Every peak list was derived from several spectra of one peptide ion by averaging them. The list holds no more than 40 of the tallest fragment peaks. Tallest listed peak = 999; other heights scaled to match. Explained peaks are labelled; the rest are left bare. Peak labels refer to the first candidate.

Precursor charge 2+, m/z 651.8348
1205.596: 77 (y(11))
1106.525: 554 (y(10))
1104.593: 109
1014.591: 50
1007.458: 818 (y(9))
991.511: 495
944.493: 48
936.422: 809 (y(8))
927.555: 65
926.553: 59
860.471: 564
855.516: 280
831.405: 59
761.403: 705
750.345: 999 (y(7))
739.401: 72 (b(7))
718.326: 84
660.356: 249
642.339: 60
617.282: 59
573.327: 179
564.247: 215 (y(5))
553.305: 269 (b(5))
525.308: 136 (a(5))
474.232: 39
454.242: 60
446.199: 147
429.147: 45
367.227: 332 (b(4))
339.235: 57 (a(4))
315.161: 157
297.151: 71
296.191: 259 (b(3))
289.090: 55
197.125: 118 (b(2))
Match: PVVAWVSGTC[+57.0215]AR - almost certain, 99%
Mods: carbamidomethylation on C10
Elemental formula: C57H91N17O16S
Bond coverage: 6 of 11
Order not fixed by the main ion series: V6-S7, G8-R12

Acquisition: Taxon: Zea mays. Which fragmentation method? CID.